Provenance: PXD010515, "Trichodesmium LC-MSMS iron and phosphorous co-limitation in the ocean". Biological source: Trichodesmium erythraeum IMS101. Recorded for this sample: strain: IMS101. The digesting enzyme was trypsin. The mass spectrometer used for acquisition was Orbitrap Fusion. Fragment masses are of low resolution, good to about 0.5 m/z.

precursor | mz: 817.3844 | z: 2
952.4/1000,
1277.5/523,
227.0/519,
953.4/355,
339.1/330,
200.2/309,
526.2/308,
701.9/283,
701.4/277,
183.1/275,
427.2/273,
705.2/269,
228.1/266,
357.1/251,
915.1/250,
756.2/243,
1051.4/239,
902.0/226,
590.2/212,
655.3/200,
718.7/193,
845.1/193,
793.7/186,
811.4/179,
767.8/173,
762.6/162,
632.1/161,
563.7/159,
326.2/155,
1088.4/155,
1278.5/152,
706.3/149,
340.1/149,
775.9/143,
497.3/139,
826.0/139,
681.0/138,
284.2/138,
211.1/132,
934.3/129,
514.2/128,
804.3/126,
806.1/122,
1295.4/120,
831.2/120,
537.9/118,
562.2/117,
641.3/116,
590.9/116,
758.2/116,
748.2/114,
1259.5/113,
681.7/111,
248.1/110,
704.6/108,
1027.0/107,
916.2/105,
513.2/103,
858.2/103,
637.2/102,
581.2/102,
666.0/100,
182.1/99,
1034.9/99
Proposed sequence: QVEPEVPVDDYDTK
Estimated probability: 0.98
Chemical formula: C71H108N16O28
Calculated mass: 1632.7519 Da
Precursor error: +1.4 ppm
Backbone bonds with an ion: 9 of 13
Protein: Rho termination factor-like (Tery_0149, Q11A30)
Position in protein: 105-118
Taxon: Trichodesmium erythraeum
Precursor neutral mass: 1632.754 Da
Cleavage: one end was not made by the enzyme
Residues whose order the peaks leave open: Q1-V2, P7-V8, Y11-D12, T13-K14
Fragment annotation:
  952.4 y8
  1277.5 y11
  953.4 y8 M+1
  339.1 b3-H2O
  200.2 a2
  526.2 y4
  228.1 b2
  357.1 b3
  756.2 y6
  1051.4 y9
  1278.5 y11 M+1
  211.1 b2-NH3
  934.3 y8-H2O
  641.3 y5
  590.9 y10 2+
  248.1 y2